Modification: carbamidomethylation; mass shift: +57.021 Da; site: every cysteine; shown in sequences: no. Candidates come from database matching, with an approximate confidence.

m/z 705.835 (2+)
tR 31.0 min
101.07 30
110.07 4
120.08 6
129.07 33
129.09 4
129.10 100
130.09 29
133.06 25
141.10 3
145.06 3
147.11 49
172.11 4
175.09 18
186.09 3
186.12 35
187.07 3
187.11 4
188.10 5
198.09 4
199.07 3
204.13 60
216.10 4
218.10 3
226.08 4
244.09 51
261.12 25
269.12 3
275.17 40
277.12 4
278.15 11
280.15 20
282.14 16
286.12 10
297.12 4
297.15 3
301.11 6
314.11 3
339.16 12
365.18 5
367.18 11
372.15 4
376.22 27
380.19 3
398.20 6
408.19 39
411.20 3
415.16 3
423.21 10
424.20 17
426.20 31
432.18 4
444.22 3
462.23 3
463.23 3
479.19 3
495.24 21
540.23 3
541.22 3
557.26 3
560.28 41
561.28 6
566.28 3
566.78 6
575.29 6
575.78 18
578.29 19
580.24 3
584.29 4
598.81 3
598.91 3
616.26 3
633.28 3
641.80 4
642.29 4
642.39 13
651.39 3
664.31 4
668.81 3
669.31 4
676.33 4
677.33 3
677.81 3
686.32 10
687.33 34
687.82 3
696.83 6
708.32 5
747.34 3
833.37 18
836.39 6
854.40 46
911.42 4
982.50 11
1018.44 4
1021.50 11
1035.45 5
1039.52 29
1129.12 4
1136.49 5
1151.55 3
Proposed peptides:
* GADQGKFEW(+15.99)TAGK | 0.90
Formula: C62H91N17O21; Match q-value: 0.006; Measured neutral mass: 1409.655 Da; Stretches of unproven order: F7-E8
Fragment ions: 101.07 a2; 120.08 immonium F; 129.07 b2; 129.10 y1-H2O; 130.09 y1-NH3; 147.11 y1; 186.09 int(QG); 186.12 y2-H2O; 187.07 int(AD); 187.11 y2-NH3; 204.13 y2; 216.10 a3; 226.08 b3-H2O; 244.09 b3; 275.17 y3; 277.12 int(FE); 301.11 int(DQG); 372.15 b4; 376.22 y4; 408.19 b8-H2O^2+; 432.18 int(W(+15.99)TAG); 462.23 int(GKFE); 479.19 int(FEW(+15.99)); 557.26 b6; 560.28 y5-H2O; 575.29 y10-H2O^2+; 575.78 y10-NH3^2+; 578.29 y5; 584.29 y10^2+; 641.80 y11^2+; 668.81 y12-NH3^2+; 677.33 y12^2+; 686.32 b7-H2O; 696.83 precursor-H2O^2+; 833.37 b8; 836.39 y7-H2O; 854.40 y7; 982.50 y8; 1021.50 y9-H2O; 1035.45 b9; 1039.52 y9; 1136.49 b10

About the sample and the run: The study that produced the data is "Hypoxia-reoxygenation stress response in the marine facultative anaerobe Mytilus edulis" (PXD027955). Organism of origin: Mytilus edulis. Proteolysis was carried out with trypsin. Acquired on Q Exactive.